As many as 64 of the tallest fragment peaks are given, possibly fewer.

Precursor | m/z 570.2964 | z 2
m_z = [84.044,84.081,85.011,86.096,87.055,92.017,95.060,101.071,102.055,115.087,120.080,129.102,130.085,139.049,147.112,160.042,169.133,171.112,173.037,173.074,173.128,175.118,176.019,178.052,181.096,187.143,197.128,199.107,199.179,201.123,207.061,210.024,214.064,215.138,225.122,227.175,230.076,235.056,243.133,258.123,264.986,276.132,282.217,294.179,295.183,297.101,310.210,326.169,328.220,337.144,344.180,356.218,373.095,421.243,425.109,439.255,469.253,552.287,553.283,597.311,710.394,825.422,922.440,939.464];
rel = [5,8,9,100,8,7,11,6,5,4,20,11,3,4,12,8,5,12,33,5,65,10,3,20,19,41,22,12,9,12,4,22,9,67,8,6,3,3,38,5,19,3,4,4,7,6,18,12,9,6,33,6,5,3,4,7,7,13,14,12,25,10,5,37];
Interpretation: SLNDLQFFR (firm)
PTMs: none; Calculated mass: 1138.5771 Da; Share of listed intensity explained: 35%; Backbone bonds with an ion: 6 of 8; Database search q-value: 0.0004; Measured neutral mass: 1138.578 Da; Specificity: one end was not made by the enzyme; Order taken from the database: S1-L2
What each peak is:
175.118,y1
469.253,y3
597.311,y4
710.394,y5
825.422,y6
939.464,y7
201.123,b2
922.440,y7-NH3
173.128,a2
84.044,immonium Q-NH3
86.096,immonium L/I
87.055,immonium N
101.071,immonium Q
120.080,immonium F

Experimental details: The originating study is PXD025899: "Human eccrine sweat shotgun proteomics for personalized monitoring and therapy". Origin (species): Homo sapiens. The sample: material: eccrine sweat; clinical group: healthy. For digestion, trypsin was used. Which instrument? Q Exactive Plus. Fragment peaks have been charge-reduced to 1+ wherever their charge could be determined.